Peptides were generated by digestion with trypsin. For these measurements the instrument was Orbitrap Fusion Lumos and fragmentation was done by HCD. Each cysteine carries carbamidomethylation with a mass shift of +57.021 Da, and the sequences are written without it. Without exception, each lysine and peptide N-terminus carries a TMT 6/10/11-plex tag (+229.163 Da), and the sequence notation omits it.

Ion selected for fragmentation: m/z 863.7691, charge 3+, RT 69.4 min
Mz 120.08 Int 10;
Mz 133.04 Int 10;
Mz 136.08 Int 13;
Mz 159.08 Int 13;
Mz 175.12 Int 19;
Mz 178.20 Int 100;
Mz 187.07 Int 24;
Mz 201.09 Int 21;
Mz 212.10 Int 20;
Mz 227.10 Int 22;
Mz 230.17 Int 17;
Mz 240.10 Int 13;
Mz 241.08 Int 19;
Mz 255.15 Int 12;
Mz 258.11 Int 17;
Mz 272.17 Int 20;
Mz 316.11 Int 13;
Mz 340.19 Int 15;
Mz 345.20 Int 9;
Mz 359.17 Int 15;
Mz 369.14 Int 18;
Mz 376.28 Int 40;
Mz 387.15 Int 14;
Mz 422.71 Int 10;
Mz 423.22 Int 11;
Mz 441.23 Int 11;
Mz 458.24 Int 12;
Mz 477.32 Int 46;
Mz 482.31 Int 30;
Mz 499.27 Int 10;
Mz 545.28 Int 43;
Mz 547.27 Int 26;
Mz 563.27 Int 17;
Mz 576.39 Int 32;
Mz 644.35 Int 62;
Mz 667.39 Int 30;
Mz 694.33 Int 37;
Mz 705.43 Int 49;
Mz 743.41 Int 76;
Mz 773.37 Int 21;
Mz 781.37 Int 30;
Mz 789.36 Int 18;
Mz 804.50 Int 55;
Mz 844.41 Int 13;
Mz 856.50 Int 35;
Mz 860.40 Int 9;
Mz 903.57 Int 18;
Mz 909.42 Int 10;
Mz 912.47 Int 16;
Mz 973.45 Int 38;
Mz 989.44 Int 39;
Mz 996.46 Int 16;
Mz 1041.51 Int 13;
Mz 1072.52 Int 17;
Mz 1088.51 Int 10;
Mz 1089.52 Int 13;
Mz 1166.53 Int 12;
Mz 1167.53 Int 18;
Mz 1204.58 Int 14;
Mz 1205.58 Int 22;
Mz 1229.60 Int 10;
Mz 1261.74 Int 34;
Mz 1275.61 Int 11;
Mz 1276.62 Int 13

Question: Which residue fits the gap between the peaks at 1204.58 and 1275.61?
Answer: The gap equals 71.03 and corresponds to alanine (A), which has a residue mass of 71.04.

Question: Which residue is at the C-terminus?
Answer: That is arginine (R).

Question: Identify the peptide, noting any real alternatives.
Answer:
1. AM[Oxidation]DPEAEVLLAYEMNGQPLPR (confidence 99%)

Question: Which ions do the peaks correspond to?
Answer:
| m/z | ion |
|---|---|
| 989.44 | b7 |
| 482.31 | y4 |
| 667.39 | y6 |
| 272.17 | y2 |
| 175.12 | y1 |
| 789.36 | b5 |
| 563.27 | b3 |
| 230.17 | cleaved tag |
| 912.47 | y8 |
| 1204.58 | y10 |
| 1276.62 | y11+i |
| 1089.52 | b8+i |
| 136.08 | Y immonium |
| 1041.51 | y9 |
| 255.15 | y2-NH3 |
| 1275.61 | y11 |
| 499.27 | b3-CH4SO |
| 1088.51 | b8 |
| 860.40 | b6 |

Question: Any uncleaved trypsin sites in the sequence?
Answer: No site was missed.